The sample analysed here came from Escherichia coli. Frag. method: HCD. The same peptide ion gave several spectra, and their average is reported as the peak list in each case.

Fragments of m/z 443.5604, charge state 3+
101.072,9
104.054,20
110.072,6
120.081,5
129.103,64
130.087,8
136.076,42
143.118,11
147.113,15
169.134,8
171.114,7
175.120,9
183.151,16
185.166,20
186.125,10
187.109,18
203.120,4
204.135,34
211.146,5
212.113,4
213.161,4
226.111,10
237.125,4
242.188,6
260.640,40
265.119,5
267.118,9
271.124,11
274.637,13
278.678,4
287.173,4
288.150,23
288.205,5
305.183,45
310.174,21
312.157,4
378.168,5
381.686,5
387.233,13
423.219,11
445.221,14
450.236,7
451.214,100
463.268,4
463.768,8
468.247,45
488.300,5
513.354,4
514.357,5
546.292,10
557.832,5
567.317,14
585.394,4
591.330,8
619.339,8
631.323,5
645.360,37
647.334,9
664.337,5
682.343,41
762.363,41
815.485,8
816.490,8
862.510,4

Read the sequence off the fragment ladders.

Taking the precursor at m/z 443.5604 with its charge of 3+, we get a neutral mass of 1327.659 Da.

For the y series, read from the C-terminus and start from water plus a proton (19.018):
y1 147.113: +128.095 = K
y2 204.135: +57.022 = G
y3 305.183: +101.048 = T
y4 468.247: +163.064 = Y
y5 567.317: +99.070 = V
y6 682.343: +115.026 = D
Last y ion to whole peptide (MH+): 646.32 = residues left unassigned

Stepping through the b ions from the N-terminus, beginning from a proton (1.007):
b2 288.150: +287.143 = a gap consistent with M + R, or T + W
b3 451.214: +163.064 = Y
b5 647.334: +196.120 = a gap consistent with P + V
b6 762.363: +115.029 = D

Result: [287.143]Y[196.120]DVYTGK, incomplete where a mass is shown.

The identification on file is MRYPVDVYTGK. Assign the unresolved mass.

MR accounts for the 287.143 gap (calc. 287.142).
PV accounts for the 196.120 gap (calc. 196.121).
Calculated mass 1327.659 Da; observed 1327.659 Da.

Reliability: 99%
Peak labels: 147.113 y1 +K, 204.135 y2 +G, 305.183 y3 +T, 468.247 y4 +Y, 567.317 y5 +V, 682.343 y6 +D, 288.150 b2 +MR, 451.214 b3 +Y, 226.111 b3++, 274.637 b4++ +P, 647.334 b5 +V, 762.363 b6 +D, 381.686 b6++, 129.103 y1-H2O, 130.087 y1-NH3, 186.125 y2-H2O, 187.109 y2-NH3, 287.173 y3-H2O, 450.236 y4-H2O, 664.337 y6-H2O, 271.124 b2-NH3, 423.219 a3, 619.339 a5, 237.125 internal YT-CO, 265.119 internal YT, 312.157 internal PVD, 378.168 internal DVY, 104.054 imm(M), 136.076 imm(Y)